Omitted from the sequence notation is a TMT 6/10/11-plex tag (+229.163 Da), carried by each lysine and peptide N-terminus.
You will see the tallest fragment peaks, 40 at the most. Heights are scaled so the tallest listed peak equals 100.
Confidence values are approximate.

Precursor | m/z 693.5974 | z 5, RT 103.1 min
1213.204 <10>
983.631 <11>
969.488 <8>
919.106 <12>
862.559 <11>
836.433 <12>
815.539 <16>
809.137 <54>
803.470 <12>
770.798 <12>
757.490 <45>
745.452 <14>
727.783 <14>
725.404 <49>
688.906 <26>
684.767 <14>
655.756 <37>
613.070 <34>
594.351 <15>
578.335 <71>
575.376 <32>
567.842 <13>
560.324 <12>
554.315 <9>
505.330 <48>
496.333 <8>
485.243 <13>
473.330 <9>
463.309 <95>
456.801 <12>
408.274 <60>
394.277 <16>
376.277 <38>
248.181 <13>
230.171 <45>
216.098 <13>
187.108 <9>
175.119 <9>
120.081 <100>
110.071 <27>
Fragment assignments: 376.277 y1+ +K, 463.309 y2+ +S, 578.335 y3+ +D, 725.404 y4+ +F, 815.539 b3+ +KVE, 408.274 b3++, 456.801 b4++ +P, 505.330 b5++ +P, 757.490 b7++ +FK, 862.559 b9++ +PL, 575.376 b9+++, 919.106 b10++ +L, 613.070 b10+++, 655.756 b11+++ +Q, 684.767 b12+++ +S, 727.783 b13+++ +E, 770.798 b14+++ +E, 1213.204 b15++ +D, 809.137 b15+++, 560.324 y3-H2O+, 836.433 y5-NH3+, 187.108 int VS, 216.098 int QS, 120.081 immonium F, 230.171 whole tag
Proposed sequence: KVEPPFKPLLQSEEDVSQFDSK, near certain
Mods: only the fixed ones | Formula: C147[13C]16H259N31[15N]4O46 | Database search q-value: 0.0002 | Protein's organism: Homo sapiens | Precursor neutral mass: 3462.951 Da

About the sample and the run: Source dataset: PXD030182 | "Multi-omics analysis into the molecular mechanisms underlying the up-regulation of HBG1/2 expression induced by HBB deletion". The specimen is from Homo sapiens. Sample conditions: strain: HUDEP2; material: cells; mixed conditions: wild type and HBB knockout. Proteins were subjected to digestion with trypsin. Fragmentation: HCD; instrument: LTQ Orbitrap.